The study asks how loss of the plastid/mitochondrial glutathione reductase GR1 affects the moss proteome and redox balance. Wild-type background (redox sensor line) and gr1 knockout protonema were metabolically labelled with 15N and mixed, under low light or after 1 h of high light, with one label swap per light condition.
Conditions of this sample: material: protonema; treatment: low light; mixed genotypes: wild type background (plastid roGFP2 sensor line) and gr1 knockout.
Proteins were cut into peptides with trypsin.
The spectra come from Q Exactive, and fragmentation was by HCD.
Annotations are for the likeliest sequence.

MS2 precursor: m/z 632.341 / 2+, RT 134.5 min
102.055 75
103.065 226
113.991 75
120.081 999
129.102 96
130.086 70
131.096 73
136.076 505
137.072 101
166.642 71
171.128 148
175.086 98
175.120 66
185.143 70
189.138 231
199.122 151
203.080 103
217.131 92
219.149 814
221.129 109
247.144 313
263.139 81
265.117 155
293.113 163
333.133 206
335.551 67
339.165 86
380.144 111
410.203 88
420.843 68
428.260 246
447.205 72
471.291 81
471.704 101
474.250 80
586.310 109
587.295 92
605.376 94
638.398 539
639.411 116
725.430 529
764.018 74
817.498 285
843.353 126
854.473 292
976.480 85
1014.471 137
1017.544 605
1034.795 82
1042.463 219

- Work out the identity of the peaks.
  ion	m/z
E immonium	102.055
F immonium	120.081
Y immonium	136.076
y1	175.120
a2	219.149
b2	247.144
internal VY	263.139
internal YE-28	265.117
internal YE	293.113
internal YES	380.144
b3	410.203
y4	428.260
y6	638.398
y7	725.430
y8	854.473
y9	1017.544

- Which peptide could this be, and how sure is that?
  1. FVYESPLPVGR: 0.99

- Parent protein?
  Proteasome subunit alpha type (LOC112293918, A9REG6), residues 97 to 107 (not unique: other genes encoding it, 1).

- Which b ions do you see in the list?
  b2 and b3.